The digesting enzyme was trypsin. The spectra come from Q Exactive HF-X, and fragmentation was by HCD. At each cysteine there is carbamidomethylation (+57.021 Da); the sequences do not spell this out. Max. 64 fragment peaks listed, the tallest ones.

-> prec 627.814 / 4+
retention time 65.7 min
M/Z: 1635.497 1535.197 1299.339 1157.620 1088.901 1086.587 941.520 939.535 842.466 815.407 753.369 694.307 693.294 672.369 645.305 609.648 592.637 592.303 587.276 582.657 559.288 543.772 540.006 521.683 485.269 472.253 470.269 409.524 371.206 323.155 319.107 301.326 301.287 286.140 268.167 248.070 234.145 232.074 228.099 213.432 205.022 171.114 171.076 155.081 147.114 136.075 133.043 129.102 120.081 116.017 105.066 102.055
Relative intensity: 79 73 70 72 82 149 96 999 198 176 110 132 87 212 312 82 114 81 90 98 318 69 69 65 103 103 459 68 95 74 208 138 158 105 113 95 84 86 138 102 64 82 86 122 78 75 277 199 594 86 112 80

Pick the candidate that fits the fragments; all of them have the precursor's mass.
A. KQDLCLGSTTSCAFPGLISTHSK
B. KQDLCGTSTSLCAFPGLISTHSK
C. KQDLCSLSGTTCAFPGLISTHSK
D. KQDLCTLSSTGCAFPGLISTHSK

(A)

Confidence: secure
Assigned peaks: 120.081 (F immonium) | 129.102 (y1-H2O) | 133.043 (C(cam) immonium) | 147.114 (y1) | 155.081 (int. PG) | 171.114 (int. LG) | 232.074 (int. CA) | 234.145 (y2) | 248.070 (int. SC) | 268.167 (int. PGL) | 319.107 (int. SCA) | 323.155 (b5++) | 371.206 (y3) | 470.269 (y9++) | 472.253 (y4) | 485.269 (b4) | 543.772 (b10-H2O++) | 559.288 (y5) | 587.276 (b11-H2O++) | 645.305 (b5) | 672.369 (y6) | 753.369 (y14++) | 815.407 (b7) | 842.466 (y8) | 939.535 (y9) | 1086.587 (y10) | 1157.620 (y11)